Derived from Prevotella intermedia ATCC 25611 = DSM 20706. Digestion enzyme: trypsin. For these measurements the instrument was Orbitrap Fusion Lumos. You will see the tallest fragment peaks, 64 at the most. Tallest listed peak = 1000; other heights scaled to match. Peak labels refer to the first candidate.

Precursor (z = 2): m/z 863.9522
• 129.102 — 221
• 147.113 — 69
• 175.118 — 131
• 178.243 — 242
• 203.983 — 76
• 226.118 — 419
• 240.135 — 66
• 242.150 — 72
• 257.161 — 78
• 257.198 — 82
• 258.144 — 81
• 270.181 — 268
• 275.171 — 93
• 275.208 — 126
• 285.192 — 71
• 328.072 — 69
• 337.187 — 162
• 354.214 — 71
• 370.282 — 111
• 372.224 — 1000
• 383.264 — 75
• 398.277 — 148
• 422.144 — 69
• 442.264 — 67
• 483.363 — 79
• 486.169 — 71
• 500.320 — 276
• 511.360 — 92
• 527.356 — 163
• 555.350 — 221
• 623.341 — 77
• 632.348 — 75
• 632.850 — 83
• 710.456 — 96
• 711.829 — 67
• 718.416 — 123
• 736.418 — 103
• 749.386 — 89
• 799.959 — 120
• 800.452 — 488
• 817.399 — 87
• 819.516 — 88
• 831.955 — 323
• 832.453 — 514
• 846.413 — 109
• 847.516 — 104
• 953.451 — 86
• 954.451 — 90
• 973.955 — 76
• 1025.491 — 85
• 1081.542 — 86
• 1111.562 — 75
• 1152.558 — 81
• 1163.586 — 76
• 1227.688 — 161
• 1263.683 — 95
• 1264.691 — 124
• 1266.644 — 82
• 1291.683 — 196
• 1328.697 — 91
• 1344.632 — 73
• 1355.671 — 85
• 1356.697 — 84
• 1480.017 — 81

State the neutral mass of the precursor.
From (m/z − 1.00728) × 2 we get 1725.890 Da.

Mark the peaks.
{"129.10": "y1-H2O", "147.11": "y1", "257.16": "y2-H2O", "257.20": "a3", "258.14": "y2-NH3", "270.18": "int(GVI)", "275.17": "y2", "285.19": "b3", "354.21": "y3-H2O", "370.28": "a4", "372.22": "y3", "383.26": "int(GVIL)", "398.28": "b4", "483.36": "a5", "511.36": "b5", "710.46": "b7", "819.52": "a8", "831.96": "prec-CH4SO 2+", "832.45": "prec-CH4SO 2+ M+1", "847.52": "b8", "953.45": "y8-CH4SO", "954.45": "y8-CH4SO M+1", "1291.68": "b12-CH4SO", "1355.67": "b12"}

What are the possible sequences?
KGVILQAHM(ox)DM(ox)VPQK
Probability correct: 99%

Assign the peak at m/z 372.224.
Ion y3 is the peak at m/z 372.224: the last 3 residues (PQK), charge 1+.

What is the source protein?
Cytosol non-specific dipeptidase (CTM62_07765, A0A2D3L7S6), residues 69 to 83; number of other genes with the same peptide: 13.

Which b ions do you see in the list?
b3, b4, b5, b7, b8 and b12.

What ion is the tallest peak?
You are looking at y3 at m/z 372.224, which corresponds to the last 3 residues (PQK), charge 1+.